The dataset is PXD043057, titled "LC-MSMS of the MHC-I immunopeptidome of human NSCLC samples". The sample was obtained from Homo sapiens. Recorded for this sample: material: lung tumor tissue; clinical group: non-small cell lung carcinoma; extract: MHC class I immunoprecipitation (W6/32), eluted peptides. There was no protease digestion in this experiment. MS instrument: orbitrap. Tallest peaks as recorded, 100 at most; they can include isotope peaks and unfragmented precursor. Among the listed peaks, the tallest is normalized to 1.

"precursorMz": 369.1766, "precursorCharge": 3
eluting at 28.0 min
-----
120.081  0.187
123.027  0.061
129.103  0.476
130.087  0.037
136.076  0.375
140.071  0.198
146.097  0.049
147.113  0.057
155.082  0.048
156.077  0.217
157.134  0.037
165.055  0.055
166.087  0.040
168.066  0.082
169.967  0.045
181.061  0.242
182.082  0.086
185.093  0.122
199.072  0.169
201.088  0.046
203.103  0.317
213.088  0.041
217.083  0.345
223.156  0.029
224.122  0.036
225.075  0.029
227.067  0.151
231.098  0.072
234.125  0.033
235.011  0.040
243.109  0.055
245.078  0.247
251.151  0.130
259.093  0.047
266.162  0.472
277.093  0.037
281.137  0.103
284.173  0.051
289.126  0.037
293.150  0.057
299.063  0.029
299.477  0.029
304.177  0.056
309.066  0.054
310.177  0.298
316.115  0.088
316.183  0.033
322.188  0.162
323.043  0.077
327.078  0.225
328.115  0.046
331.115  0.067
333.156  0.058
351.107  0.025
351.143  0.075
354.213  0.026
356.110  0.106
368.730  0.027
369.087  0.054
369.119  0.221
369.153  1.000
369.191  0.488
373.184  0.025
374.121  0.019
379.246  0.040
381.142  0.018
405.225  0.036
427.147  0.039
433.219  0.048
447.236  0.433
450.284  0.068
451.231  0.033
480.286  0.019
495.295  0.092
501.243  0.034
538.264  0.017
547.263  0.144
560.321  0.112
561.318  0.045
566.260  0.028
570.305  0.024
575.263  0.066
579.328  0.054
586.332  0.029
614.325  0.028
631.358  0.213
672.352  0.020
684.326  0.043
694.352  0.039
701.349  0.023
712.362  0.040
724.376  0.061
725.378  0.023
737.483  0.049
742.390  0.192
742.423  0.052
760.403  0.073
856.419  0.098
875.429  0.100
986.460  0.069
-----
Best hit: TEDEAIHKY, 0.99
Modifications: none
Calculated monoisotopic mass: 1104.5088 Da
Explained intensity: 29%
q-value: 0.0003
Source protein: Glutathione reductase, mitochondrial (GSR, P00390)
Location: 427-435
Measured neutral mass: 1104.508 Da
Residues the ladder does not order: T1-E2
Peaks accounted for: 182.082 -> y1; 310.177 -> y2; 447.236 -> y3; 224.122 -> y3^2; 560.321 -> y4; 631.358 -> y5; 316.183 -> y5^2; 760.403 -> y6; 875.429 -> y7; 231.098 -> b2; 293.150 -> y2-17; 614.325 -> y5-17; 742.390 -> y6-18; 986.460 -> y8-18; 213.088 -> b2-18; 328.115 -> b3-18; 203.103 -> a2; 316.115 -> int. DEA; 322.188 -> int. AIH; 356.110 -> int. EDE-18; 374.121 -> int. EDE; 379.246 -> int. IHK; 450.284 -> int. AIHK; 451.231 -> int. EAIH; 136.076 -> immonium Y